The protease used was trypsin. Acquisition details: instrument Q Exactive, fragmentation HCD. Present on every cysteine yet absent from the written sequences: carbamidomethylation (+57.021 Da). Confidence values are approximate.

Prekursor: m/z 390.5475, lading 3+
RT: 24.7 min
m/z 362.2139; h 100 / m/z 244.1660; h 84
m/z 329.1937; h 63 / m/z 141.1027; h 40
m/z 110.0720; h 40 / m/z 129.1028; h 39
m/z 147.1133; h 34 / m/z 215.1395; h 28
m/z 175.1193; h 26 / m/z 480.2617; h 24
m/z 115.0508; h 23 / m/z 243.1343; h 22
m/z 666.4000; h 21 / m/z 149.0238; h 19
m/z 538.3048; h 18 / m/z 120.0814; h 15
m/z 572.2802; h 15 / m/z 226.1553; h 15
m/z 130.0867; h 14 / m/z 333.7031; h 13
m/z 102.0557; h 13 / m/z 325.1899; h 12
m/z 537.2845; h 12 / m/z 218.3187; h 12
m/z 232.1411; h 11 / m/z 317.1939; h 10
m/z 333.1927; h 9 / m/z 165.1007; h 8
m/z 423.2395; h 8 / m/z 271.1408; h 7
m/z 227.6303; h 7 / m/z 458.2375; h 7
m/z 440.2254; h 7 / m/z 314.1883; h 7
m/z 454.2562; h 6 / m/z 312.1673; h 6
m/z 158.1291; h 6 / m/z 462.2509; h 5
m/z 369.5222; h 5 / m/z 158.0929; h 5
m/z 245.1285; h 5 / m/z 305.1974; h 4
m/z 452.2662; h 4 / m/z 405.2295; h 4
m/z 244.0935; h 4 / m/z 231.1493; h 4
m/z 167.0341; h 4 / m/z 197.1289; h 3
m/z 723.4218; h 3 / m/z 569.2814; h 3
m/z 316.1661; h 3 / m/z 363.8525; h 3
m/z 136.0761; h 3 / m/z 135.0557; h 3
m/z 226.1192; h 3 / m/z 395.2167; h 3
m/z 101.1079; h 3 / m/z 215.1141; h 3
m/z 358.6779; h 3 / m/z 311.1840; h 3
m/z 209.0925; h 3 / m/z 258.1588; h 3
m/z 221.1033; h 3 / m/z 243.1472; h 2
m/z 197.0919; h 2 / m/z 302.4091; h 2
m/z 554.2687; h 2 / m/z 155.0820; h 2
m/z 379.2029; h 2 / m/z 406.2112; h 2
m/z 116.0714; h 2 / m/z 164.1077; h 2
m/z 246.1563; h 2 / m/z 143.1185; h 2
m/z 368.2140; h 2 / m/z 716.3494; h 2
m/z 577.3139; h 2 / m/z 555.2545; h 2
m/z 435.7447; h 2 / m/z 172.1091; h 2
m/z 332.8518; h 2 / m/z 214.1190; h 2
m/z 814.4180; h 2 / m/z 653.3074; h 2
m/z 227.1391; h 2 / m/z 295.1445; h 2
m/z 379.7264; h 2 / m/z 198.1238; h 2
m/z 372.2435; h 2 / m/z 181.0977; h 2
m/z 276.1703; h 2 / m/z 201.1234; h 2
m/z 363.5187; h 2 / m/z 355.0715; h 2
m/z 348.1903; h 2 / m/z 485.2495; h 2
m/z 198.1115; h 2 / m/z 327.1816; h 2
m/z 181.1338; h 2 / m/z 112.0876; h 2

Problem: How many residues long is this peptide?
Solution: 9 residues long.

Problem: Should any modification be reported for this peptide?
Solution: Yes, report a diglycine remnant of ubiquitin on K4.

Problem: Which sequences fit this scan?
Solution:
1. LELK[GG]NEPGR | high

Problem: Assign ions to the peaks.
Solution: 102.0557 [Imm-E]; 112.0876 [Imm-R-NH3]; 158.0929 [y1-NH3]; 165.1007 [y3++]; 175.1193 [y1]; 215.1141 [y2-NH3]; 215.1395 [a2]; 232.1411 [y2]; 243.1343 [b2]; 311.1840 [y3-H2O]; 312.1673 [y3-NH3]; 329.1937 [y3]; 348.1903 [b5-NH3++]; 440.2254 [y4-H2O]; 458.2375 [y4]; 554.2687 [y5-H2O]; 555.2545 [y5-NH3]; 572.2802 [y5]; 814.4180 [y6]
Probable second peptide in the scan: HM[Oxidation]GLFDHAAR (3+), giving 246.1563 [y2]; 317.1939 [y3]; 454.2562 [y4]; 569.2814 [y5]; 716.3494 [y6]